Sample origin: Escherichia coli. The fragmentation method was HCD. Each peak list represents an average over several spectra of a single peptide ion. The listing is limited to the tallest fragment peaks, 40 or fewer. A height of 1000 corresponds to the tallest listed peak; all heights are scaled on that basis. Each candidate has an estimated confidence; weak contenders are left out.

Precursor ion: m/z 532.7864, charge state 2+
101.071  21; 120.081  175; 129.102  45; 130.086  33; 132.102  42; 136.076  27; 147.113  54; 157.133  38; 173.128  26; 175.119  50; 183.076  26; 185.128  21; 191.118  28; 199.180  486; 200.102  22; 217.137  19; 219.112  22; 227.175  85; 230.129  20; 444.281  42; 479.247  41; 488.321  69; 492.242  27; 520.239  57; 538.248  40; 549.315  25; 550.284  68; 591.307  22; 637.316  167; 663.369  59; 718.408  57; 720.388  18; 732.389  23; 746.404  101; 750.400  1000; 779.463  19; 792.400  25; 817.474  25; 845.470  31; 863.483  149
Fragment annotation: y1 at 147.113; b2 at 227.175; y1-H2O at 129.102; y1-NH3 at 130.086; a2 at 199.180
Sequence: LLSLAEM(+15.99)SGK - 60%